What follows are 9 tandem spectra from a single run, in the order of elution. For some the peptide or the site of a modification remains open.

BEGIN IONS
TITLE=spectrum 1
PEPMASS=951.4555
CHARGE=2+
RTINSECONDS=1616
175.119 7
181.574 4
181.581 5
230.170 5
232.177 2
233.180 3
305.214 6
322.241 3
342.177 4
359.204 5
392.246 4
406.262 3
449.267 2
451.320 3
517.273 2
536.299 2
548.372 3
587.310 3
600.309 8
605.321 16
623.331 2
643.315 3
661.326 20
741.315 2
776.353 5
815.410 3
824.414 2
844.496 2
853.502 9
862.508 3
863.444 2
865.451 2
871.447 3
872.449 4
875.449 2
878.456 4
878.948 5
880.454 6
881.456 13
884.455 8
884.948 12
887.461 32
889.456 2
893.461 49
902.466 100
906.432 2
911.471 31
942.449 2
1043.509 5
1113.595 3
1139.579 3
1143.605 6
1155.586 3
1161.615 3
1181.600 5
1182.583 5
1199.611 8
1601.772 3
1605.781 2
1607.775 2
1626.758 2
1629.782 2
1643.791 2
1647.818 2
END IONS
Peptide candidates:
  [+304.2071]-SGSS[+79.9663]PGLRDGSGTPSR [99%]
PTMs: a TMTpro tag on the N-terminus and phosphorylation on S4
Elemental formula: C67[13C]7H126N23[15N]2O31P
Theoretical neutral mass: 1900.8965 Da
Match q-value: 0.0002
Protein's organism: Mus musculus
Explained peaks:
902.466  precursor-H3PO4++
661.326  y7+
605.321  b4-H3PO4+
600.309  y12++
1199.611  y12+
175.119  y1+
1143.605  b9-H3PO4+
305.214  intact tag
1182.583  y12-NH3+
359.204  y3+
776.353  y8+
1181.600  y12-H2O+
392.246  b1+
342.177  y3-NH3+
643.315  y7-H2O+
815.410  b15-H3PO4++
942.449  precursor-H2O++
536.299  b3+
517.273  y5+
449.267  b2+

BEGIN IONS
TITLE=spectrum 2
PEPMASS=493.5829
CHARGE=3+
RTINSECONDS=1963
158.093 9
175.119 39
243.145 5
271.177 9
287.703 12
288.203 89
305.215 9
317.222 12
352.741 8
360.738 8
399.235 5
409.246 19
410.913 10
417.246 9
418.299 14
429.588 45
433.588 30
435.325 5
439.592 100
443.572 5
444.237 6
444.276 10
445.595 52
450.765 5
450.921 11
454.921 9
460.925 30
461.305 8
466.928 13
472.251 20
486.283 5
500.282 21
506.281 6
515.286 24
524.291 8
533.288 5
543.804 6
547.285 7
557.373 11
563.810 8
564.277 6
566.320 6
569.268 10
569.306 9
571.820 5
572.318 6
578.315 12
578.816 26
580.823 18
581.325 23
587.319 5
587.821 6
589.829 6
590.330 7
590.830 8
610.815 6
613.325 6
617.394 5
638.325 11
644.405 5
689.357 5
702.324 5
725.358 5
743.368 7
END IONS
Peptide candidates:
  [+304.2071]-LRSSS[+79.9663]M[+15.9949]EIR [65%]
  [+304.2071]-LRSS[+79.9663]SM[+15.9949]EIR [30%]
  [+304.2071]-LRS[+79.9663]SSM[+15.9949]EIR [5%]
The doubt is over which residue is modified.
Protein's organism: Mus musculus
Explained peaks (first sequence):
288.203  y2+
175.119  y1+
460.925  precursor-H3PO4+++
500.282  y4-CH4SO+
472.251  precursor-CH4SO+++
409.246  b5-H3PO4++
418.299  b1+
287.703  b2++
557.373  b2-NH3+
271.177  y2-NH3+
158.093  y1-NH3+
417.246  y3+
305.215  intact tag
547.285  b7-H3PO4++
564.277  y4+
644.405  b3-NH3+
399.235  y3-H2O+

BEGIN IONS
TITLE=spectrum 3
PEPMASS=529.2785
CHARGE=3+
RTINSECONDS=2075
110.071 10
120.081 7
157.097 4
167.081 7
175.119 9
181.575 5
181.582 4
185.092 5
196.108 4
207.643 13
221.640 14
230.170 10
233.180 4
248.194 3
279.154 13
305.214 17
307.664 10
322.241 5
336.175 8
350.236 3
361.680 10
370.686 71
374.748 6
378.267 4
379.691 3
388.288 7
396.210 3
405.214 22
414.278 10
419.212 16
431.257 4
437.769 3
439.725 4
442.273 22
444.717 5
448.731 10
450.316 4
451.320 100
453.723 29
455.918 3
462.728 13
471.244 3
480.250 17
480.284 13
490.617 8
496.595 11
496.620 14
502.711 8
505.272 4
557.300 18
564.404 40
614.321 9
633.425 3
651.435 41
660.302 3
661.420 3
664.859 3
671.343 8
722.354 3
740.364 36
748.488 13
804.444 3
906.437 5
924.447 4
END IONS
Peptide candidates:
  [+304.2071]-HDGGS[+79.9663]PSIK[+304.2071] [99%]
PTMs: a TMTpro tag on the N-terminus, phosphorylation on S5 and a TMTpro tag on K9
Elemental formula: C53[13C]14H111N14[15N]4O23P
Theoretical neutral mass: 1584.8158 Da
Protein's organism: Mus musculus
Explained peaks:
451.320  y1+
370.686  b5-H3PO4++
651.435  y3+
564.404  y2+
740.364  b5-H3PO4+
442.273  b1+
557.300  b2+
305.214  intact tag
419.212  b6-H3PO4++
221.640  b1++
496.620  precursor-H3PO4+++
462.728  b7-H3PO4++
279.154  b2++
748.488  y4+
110.071  imm(H)
307.664  b3++
414.278  a1+
614.321  b3+
671.343  b4+
502.711  b7-H2O++
336.175  b4++
167.081  internal-PS-H2O
374.748  y4++
185.092  internal-PS
157.097  internal-PS-CO
924.447  b7-H3PO4+
633.425  y3-H2O+
437.769  y6-H3PO4++

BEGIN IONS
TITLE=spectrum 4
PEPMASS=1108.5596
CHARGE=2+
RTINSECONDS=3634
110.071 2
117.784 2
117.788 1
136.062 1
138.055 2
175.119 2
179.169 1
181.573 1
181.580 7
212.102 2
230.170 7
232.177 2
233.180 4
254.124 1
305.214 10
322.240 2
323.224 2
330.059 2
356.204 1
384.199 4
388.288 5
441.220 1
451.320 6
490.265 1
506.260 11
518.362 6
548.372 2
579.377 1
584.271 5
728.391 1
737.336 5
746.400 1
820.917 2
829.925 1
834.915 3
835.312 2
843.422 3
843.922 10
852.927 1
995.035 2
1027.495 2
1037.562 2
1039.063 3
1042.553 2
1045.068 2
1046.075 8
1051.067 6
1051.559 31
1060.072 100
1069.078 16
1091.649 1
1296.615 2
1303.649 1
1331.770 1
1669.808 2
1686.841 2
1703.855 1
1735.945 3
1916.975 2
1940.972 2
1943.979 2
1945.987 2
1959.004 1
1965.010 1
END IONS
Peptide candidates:
  [+42.0106]-ANRGPSYGLS[+79.9663]REVQQK[+304.2071] [50%]
  [+42.0106]-ANRGPS[+79.9663]YGLSREVQQK[+304.2071] [30%]
  [+42.0106]-ANRGPSY[+79.9663]GLSREVQQK[+304.2071] [5%]
The doubt is over which residue is modified.
Protein's organism: Mus musculus
Explained peaks (first sequence):
305.214  intact tag
451.320  y1+
384.199  b3+
1027.495  b10-H3PO4+
356.204  a3+
441.220  b4+
1091.649  y6+
579.377  y2+

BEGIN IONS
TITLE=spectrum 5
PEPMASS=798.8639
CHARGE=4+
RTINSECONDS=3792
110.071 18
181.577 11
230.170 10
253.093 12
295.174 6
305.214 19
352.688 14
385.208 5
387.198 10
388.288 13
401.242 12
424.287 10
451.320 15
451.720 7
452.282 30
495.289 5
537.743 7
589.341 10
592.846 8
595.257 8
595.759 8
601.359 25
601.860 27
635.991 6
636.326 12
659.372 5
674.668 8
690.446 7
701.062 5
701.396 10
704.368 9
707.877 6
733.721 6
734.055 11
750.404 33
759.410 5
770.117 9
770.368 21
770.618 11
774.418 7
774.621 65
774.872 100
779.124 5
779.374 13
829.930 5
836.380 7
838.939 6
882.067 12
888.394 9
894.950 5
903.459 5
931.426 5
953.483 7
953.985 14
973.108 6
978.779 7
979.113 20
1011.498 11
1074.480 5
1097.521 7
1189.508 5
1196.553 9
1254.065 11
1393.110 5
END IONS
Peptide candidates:
  [+304.2071]-FHDS[+79.9663]EGDDTEETEDYRQFRK[+304.2071] [90%]
PTMs: a TMTpro tag on the N-terminus, phosphorylation on S4 and a TMTpro tag on K20
Elemental formula: C121[13C]14H201N32[15N]4O51P
Theoretical neutral mass: 3191.4330 Da
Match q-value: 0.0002
Protein's organism: Mus musculus
Explained peaks:
452.282  b1+
601.860  y6++ isotope
601.359  y6++
305.214  intact tag
110.071  imm(H)
451.320  y1+
352.688  b3++
953.985  y12++ isotope
401.242  y6+++
636.326  y12+++ isotope
589.341  b2+
387.198  b4-H3PO4++
424.287  a1+
704.368  b3+
595.759  b8-H3PO4++ isotope
595.257  b8-H3PO4++
592.846  y6-NH3++
451.720  b5-H3PO4++
953.483  y12++
537.743  b7-H3PO4++
635.991  y12+++
295.174  b2++
1189.508  b8-H3PO4+
1074.480  b7-H3PO4+
829.930  y10-NH3++

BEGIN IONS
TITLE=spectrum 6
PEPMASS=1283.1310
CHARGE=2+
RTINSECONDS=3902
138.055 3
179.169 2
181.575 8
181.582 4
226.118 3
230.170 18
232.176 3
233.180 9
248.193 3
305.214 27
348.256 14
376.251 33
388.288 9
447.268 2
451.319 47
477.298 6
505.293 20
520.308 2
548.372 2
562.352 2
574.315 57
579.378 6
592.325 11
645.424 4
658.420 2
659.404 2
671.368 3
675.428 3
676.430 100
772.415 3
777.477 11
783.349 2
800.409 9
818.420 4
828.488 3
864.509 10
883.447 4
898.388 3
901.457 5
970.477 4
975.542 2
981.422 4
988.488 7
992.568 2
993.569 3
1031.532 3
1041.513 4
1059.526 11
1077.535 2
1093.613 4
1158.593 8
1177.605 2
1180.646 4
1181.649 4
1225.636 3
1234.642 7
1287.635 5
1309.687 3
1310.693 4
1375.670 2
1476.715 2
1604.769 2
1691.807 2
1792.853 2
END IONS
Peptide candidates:
  [+304.2071]-AES[+79.9663]PETSAVESTQSTPQK[+304.2071] [95%]
PTMs: a TMTpro tag on the N-terminus, phosphorylation on S3 and a TMTpro tag on K18
Elemental formula: C92[13C]14H176N23[15N]4O43P
Theoretical neutral mass: 2564.2504 Da
Protein's organism: Mus musculus
Explained peaks:
676.430  y3+
574.315  b3-H3PO4+
451.319  y1+
376.251  b1+
305.214  intact tag
505.293  b2+
348.256  a1+
777.477  y4+
1059.526  b8-H3PO4+
864.509  y5+
800.409  b5-H3PO4+
1158.593  b9-H3PO4+
988.488  b7-H3PO4+
579.378  y2+
477.298  a2+
1287.635  b10-H3PO4+
901.457  b6-H3PO4+
1093.613  y7+
1181.649  y8+ isotope
1180.646  y8+
981.422  b6-H2O+
1310.693  y9+ isotope
671.368  b4-H3PO4+
226.118  internal-PQ
1309.687  y9+
898.388  b5+
993.569  y6+ isotope
658.420  y3-H2O+
659.404  y3-NH3+
562.352  y2-NH3+
992.568  y6+
975.542  y6-NH3+

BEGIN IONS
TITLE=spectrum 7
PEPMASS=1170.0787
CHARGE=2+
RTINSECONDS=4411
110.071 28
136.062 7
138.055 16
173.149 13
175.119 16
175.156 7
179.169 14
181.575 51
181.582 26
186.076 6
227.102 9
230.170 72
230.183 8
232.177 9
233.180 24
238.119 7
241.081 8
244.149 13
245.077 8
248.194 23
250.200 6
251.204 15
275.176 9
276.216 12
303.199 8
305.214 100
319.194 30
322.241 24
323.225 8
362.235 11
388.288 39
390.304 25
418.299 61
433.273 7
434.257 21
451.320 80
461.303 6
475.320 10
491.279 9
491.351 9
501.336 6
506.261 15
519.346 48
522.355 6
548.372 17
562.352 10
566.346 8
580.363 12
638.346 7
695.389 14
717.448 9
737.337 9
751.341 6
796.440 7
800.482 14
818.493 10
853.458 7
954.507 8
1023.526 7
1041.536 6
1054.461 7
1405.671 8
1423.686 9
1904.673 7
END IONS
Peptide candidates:
  [+304.2071]-LTPTTPES[+79.9663]SSTGTEDK[+304.2071] [45%]
  [+304.2071]-LTPTTPESS[+79.9663]STGTEDK[+304.2071] [35%]
  [+304.2071]-LTPTT[+79.9663]PESSSTGTEDK[+304.2071] [5%]
  [+304.2071]-LTPTTPESSS[+79.9663]TGTEDK[+304.2071] [5%]
The doubt is over which residue is modified.
Protein's organism: Mus musculus
Explained peaks (first sequence):
305.214  intact tag
451.320  y1+
418.299  b1+
519.346  b2+
390.304  a1+
800.482  b5-H2O+
695.389  y3+
818.493  b5+
717.448  b4+
491.351  a2+
1423.686  y11-H3PO4+
566.346  y2+
954.507  y6+
796.440  y4+
1023.526  y7-H2O+
853.458  y5+
1041.536  y7+
501.336  b2-H2O+

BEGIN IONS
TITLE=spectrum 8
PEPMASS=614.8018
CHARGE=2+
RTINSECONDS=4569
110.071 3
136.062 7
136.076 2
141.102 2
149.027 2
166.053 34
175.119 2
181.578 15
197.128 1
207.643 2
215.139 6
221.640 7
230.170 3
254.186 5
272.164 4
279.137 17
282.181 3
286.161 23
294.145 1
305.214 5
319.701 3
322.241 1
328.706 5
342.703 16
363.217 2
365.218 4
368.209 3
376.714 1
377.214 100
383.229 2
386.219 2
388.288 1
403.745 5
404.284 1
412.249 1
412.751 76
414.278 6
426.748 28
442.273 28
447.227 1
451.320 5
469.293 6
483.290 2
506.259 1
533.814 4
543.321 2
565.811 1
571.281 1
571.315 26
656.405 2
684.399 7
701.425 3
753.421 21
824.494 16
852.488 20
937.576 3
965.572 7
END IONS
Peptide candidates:
  [+304.2071]-HELS[+79.9663]VIM[+15.9949] [50%]
  [+304.2071]-HELS[+79.9663]VLM[+15.9949] [50%]
Mass alone cannot separate the I and L versions.
Explained peaks (first sequence):
377.214  b4-H3PO4++
166.053  y1+
426.748  b5-H3PO4++
442.273  b1+
571.315  b2+
753.421  b4-H3PO4+
852.488  b5-H3PO4+
279.137  y2+
684.399  b3+
965.572  b6-H3PO4+
414.278  a1+
215.139  y2-CH4SO+
305.214  intact tag
110.071  imm(H)
543.321  a2+
656.405  a3+
483.290  b6-H3PO4++
447.227  y4-H3PO4+
565.811  precursor-H3PO4++

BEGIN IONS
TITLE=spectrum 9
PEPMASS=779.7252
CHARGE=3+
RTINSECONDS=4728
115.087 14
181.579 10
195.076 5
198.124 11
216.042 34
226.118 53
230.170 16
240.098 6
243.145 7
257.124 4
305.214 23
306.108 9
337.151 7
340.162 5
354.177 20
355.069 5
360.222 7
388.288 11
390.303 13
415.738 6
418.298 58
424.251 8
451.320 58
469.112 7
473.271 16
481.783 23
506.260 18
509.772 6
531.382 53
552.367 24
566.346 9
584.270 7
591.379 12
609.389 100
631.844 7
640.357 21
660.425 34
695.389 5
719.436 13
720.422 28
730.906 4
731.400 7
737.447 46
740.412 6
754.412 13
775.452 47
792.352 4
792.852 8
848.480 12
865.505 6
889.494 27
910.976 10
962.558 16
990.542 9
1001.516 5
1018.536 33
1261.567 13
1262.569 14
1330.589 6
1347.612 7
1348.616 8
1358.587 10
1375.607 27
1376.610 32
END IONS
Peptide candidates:
  [+304.2071]-LIEDNEY[+79.9663]NPQQGTK[+304.2071] [99%]
PTMs: a TMTpro tag on the N-terminus, phosphorylation on Y7 and a TMTpro tag on K14
Elemental formula: C86[13C]14H160N21[15N]4O36P
Theoretical neutral mass: 2336.1547 Da
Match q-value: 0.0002
Protein's organism: Mus musculus
Explained peaks:
609.389  y3+
418.298  b1+
451.320  y1+
531.382  b2+
226.118  internal-PQ
775.452  b4+
737.447  y4+
660.425  b3+
216.042  imm(Y(ph))
1018.536  b6+
1376.610  b8+ isotope
720.422  y4-NH3+
889.494  b5+
1375.607  b8+
552.367  y2+
305.214  intact tag
481.783  y6++
354.177  internal-PQQ
962.558  y6+
473.271  y6-NH3++
1262.569  b7+ isotope
390.303  a1+
1261.567  b7+
719.436  y4-H2O+
848.480  y5-NH3+
591.379  y3-H2O+
198.124  internal-PQ-CO
1358.587  b8-NH3+
990.542  a6+
1348.616  a8+ isotope
424.251  y5-H2O++
360.222  y4-H2O++
1347.612  a8+
865.505  y5+
1001.516  b6-NH3+
340.162  internal-NPQ
257.124  internal-QQ

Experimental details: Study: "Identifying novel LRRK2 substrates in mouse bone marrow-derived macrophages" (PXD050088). The sample material stems from Mus musculus. The study asks how the Parkinson's disease-linked LRRK2 G2019S variant, and a kinase-dead D1994A mutant, change LRRK2 substrate phosphorylation in mouse bone marrow-derived macrophages after lysosomal damage. Wild-type and mutant macrophages, untreated or treated with LLOMe, were compared by TMTpro 16-plex proteomics and phosphoproteomics with four replicates per condition. Sample conditions: material: bone marrow-derived macrophages. The protease used was trypsin. The instrument was Orbitrap Eclipse, and the fragmentation method was HCD.